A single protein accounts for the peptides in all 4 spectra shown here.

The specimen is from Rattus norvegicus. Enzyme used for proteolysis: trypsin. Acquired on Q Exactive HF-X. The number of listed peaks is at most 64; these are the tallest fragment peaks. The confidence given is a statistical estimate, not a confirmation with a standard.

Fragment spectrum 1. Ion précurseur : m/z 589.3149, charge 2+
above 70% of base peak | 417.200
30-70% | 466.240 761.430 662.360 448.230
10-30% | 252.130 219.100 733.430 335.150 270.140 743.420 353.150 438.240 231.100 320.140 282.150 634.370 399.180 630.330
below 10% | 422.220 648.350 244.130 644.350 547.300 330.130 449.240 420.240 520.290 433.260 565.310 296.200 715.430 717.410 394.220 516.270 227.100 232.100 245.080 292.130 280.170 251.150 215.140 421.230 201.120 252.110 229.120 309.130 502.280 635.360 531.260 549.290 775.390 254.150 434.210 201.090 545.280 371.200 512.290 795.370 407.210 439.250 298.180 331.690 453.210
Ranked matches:
- HGGTIPVVPTAE, probability 99%
Peak labels:
201.090  y2-H2O+
215.140  int TI
219.100  y2+
252.110  b3+
282.150  b6++
320.140  y3+
331.690  b7++
335.150  b4-H2O+
353.150  b4+
399.180  y4-H2O+
417.200  y4+
448.230  b5-H2O+
466.240  b5+
516.270  y5+
545.280  b6-H2O+
634.370  a7+
644.350  b7-H2O+
662.360  b7+
733.430  a8+
743.420  b8-H2O+
761.430  b8+

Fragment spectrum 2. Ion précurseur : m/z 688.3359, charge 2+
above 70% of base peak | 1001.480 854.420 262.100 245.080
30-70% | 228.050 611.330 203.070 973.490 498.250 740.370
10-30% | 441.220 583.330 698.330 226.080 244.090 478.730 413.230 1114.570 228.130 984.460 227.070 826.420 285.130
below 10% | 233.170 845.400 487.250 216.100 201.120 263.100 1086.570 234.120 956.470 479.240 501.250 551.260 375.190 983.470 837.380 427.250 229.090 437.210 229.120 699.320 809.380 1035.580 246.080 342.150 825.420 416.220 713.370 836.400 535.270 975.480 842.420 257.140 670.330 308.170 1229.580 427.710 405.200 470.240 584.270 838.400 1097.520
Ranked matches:
- GVFHGIENFINE, probability 99%
Peak labels:
244.090  y2-H2O+
245.080  y2-NH3+
262.100  y2+
308.170  int HGI
375.190  y3+
413.230  a4+
427.710  b8++
441.220  b4+
498.250  b5+
501.250  b9++
611.330  b6+
740.370  b7+
826.420  a8+
836.400  b8-H2O+
837.380  b8-NH3+
854.420  b8+
973.490  a9+
983.470  b9-H2O+
984.460  b9-NH3+
1001.480  b9+
1086.570  a10+
1097.520  b10-NH3+
1114.570  b10+

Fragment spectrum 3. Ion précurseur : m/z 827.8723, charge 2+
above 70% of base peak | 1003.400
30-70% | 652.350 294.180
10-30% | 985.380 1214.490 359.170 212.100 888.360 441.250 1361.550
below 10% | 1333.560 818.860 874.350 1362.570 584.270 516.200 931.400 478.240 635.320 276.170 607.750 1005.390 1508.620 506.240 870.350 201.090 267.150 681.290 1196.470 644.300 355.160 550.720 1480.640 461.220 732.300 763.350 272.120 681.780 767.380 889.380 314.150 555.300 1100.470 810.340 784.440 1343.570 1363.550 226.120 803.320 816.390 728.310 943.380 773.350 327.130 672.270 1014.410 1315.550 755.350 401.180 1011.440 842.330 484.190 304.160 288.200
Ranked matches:
- EAATDREDDPNFFK, probability 99%
Peak labels:
201.090  b2+
272.120  b3+
276.170  y2-H2O+
294.180  y2+
327.130  int DPN
355.160  b4-H2O+
359.170  int PNF
401.180  int DRE
441.250  y3+
506.240  int PNFF
550.720  b10++
555.300  y4+
584.270  y9++
607.750  b11++
635.320  y5-NH3+
644.300  b6+
652.350  y5+
672.270  b12-H2O++
681.290  b12++
763.350  y13++
767.380  y6+
773.350  b7+
818.860  precursor-H2O++
870.350  b8-H2O+
888.360  b8+
985.380  b9-H2O+
1003.400  b9+
1011.440  y8+
1100.470  b10+
1196.470  b11-H2O+
1214.490  b11+
1333.560  a12+
1343.570  b12-H2O+
1361.550  b12+
1480.640  a13+
1508.620  b13+

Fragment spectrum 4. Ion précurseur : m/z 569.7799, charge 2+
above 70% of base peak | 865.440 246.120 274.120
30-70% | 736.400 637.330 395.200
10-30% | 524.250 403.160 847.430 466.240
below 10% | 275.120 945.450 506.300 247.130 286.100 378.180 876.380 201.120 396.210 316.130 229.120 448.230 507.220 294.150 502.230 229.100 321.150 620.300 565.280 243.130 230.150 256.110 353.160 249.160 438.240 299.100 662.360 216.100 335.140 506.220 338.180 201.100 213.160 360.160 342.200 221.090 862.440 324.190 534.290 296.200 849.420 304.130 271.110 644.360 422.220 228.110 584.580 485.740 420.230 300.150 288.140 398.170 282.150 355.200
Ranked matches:
- SWEVIEGYR, probability 99%
Peak labels:
213.160  int VI
221.090  int GY
229.120  int EV
246.120  a2+
256.110  b2-H2O+
274.120  b2+
316.130  int WE
321.150  y2-NH3+
324.190  int EVI-H2O
338.180  y2+
342.200  int EVI
378.180  y3-NH3+
395.200  y3+
403.160  b3+
502.230  b4+
507.220  y4-NH3+
524.250  y4+
620.300  y5-NH3+
637.330  y5+
736.400  y6+
847.430  y7-H2O+
865.440  y7+

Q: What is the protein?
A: Glutamate dehydrogenase 1, mitochondrial (Glud1, P10860).

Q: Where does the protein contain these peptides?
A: EAATDREDDPNFFK (55-68), SWEVIEGYR (128-136), GVFHGIENFINE (275-286), HGGTIPVVPTAE (481-492).

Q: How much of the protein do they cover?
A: Of the 558 residues in the protein, the peptides cover 47, or 8%.